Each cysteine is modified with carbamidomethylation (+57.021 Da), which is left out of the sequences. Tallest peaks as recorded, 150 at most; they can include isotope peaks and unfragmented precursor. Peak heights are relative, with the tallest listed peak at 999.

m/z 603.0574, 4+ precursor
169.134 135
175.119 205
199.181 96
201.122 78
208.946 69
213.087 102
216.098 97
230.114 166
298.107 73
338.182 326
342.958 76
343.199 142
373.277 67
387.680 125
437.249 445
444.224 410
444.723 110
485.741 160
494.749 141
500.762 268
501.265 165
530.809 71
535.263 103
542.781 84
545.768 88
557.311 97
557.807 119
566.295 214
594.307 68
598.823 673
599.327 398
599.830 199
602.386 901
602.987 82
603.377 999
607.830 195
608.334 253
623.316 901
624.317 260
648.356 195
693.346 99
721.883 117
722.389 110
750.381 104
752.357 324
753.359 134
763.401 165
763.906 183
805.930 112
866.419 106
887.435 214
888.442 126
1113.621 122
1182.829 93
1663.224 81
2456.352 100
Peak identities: 175.12 -> y1 | 338.18 -> y2 | 437.25 -> y3 | 566.30 -> y4 | 623.32 -> y5 | 752.36 -> y6 | 693.35 -> b6 | 750.38 -> b7 | 887.44 -> b8 | 444.22 -> b8^2 | 500.76 -> b9^2 | 1113.62 -> b10 | 557.31 -> b10^2 | 607.83 -> b11^2 | 721.88 -> b13^2 | 598.82 -> b11-H2O^2 | 648.36 -> b12-H2O^2 | 763.40 -> b14-H2O^2 | 199.18 -> a2 | 201.12 -> internal TV | 216.10 -> internal TN | 444.72 -> b8^2 iso1 | 501.27 -> b9^2 iso1 | 599.33 -> b11-H2O^2 iso1 | 599.83 -> b11-H2O^2 iso2 | 608.33 -> b11^2 iso1 | 624.32 -> y5 iso1 | 722.39 -> b13^2 iso1 | 753.36 -> y6 iso1 | 763.91 -> b14-H2O^2 iso1 | 888.44 -> b8 iso1
Leading candidate: ILHEAEGHIITVETNEGEVYR (prob. 0.99)
Calculated mass: 2408.1972 Da; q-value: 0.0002; Measured neutral mass: 2408.200 Da; Order not fixed by the main ion series: I1-E6, V12-E13, T14-N15

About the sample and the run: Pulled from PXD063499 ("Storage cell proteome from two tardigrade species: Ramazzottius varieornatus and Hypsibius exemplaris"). The study covers Ramazzottius varieornatus and Hypsibius exemplaris. Enzyme: trypsin. Spectra were acquired by HCD fragmentation; the instrument was Orbitrap Exploris 480.